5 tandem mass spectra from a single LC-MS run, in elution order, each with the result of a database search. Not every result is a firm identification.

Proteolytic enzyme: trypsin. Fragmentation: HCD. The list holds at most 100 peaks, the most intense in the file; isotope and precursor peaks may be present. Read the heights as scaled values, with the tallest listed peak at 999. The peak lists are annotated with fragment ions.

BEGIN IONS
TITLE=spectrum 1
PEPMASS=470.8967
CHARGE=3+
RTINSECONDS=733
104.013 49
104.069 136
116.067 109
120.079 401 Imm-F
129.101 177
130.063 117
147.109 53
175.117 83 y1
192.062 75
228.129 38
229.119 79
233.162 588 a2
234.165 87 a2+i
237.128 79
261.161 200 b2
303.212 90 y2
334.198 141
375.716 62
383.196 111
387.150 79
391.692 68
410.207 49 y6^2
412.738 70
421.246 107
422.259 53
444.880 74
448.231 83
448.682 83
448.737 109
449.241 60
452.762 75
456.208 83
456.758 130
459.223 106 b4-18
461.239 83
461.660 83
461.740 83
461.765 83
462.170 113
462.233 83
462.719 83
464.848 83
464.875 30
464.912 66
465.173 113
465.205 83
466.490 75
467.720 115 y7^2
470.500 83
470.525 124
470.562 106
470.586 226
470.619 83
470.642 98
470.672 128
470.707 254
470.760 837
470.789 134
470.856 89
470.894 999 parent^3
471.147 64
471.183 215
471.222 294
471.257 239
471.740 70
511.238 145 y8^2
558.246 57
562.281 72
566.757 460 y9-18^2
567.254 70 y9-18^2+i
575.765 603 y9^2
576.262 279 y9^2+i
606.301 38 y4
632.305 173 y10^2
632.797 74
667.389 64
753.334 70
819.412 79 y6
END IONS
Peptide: FIESDNVC[+57.0215]E[+14.0157]KR
Match confidence: fairly high
PTMs: carbamidomethylation on C8 and methylation on E9 | Theoretical neutral mass: 1409.6609 Da | Mass error: +5.2 ppm

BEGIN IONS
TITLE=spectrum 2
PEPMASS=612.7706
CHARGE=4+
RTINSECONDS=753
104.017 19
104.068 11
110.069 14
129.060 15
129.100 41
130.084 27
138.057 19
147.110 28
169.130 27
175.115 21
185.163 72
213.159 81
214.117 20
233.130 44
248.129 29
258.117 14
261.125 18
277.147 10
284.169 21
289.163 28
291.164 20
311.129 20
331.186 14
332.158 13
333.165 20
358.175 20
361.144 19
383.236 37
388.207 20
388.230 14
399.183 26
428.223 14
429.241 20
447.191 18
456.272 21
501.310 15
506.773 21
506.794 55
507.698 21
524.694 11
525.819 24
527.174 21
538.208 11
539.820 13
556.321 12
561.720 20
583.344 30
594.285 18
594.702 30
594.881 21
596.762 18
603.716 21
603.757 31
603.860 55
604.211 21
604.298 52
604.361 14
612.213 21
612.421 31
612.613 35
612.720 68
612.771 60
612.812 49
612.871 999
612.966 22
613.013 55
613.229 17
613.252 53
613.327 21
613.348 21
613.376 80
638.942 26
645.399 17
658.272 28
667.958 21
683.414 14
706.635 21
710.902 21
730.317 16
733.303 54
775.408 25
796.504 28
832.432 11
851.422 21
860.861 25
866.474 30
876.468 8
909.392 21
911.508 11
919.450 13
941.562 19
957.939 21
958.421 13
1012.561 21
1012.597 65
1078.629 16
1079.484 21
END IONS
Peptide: not identified

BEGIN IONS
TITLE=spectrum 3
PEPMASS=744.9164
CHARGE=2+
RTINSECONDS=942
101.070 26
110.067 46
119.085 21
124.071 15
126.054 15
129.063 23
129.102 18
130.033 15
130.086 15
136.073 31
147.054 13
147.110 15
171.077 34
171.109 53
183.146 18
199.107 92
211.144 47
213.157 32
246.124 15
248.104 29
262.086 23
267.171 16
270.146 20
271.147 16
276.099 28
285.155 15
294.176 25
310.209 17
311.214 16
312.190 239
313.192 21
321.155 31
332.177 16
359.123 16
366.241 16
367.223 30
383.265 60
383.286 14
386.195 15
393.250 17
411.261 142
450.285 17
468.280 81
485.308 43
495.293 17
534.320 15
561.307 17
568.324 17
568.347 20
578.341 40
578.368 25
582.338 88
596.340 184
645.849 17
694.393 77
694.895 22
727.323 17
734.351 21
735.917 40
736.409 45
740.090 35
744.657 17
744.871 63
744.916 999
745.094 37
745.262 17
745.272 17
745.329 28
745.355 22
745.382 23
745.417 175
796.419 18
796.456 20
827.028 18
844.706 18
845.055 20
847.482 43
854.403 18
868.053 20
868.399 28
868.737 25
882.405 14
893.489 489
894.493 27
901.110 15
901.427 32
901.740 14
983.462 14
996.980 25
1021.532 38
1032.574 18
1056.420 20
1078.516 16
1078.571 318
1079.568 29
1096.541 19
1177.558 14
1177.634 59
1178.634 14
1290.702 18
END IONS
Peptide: unknown

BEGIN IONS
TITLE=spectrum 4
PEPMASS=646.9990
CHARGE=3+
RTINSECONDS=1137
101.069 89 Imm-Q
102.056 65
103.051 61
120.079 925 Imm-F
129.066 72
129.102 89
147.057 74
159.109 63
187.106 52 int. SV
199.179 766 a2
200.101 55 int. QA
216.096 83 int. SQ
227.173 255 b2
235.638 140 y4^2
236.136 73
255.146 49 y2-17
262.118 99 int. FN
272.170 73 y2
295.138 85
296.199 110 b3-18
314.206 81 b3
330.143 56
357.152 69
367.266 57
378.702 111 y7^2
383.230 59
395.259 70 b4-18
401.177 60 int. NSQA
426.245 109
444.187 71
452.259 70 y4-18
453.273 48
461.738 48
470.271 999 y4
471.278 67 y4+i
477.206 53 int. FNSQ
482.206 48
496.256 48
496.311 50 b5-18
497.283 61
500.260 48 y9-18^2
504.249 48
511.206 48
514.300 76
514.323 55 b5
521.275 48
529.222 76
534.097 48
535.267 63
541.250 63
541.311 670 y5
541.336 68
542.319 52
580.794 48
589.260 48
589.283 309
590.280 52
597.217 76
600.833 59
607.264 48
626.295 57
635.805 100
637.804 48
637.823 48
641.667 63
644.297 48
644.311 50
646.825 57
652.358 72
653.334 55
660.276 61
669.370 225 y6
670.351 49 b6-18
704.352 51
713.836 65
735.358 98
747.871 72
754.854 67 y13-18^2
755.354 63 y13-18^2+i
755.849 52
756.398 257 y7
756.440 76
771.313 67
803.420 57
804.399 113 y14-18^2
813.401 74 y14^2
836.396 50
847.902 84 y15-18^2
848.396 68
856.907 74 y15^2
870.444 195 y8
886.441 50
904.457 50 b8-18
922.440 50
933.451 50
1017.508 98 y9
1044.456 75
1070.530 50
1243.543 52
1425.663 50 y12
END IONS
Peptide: IISVTC[+71.0371]SFFNSQAPTPR
Match confidence: medium

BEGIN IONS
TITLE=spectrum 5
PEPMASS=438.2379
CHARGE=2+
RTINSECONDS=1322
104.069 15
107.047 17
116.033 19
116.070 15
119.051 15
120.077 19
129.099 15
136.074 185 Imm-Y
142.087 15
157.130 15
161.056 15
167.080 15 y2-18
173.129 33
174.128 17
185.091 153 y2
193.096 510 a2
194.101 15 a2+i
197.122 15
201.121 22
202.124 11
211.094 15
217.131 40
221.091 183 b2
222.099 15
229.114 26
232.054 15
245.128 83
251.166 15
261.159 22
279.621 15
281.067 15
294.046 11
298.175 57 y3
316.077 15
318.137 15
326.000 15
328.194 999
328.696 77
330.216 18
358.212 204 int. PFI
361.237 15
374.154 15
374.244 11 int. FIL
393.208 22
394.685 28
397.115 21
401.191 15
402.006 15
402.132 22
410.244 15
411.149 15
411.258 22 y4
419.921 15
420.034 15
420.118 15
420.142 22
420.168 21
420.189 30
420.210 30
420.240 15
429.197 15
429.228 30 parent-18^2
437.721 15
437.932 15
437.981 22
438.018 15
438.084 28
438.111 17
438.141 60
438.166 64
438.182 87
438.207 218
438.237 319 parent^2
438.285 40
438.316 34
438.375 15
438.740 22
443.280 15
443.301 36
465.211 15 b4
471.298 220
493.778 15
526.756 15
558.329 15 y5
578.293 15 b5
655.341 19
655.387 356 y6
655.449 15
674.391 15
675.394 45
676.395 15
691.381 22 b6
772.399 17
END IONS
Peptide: GYPFILPS[-18.0106]
Match confidence: fairly high
PTMs: dehydration on S8 | Theoretical neutral mass: 874.4589 Da | Mass error: +2.7 ppm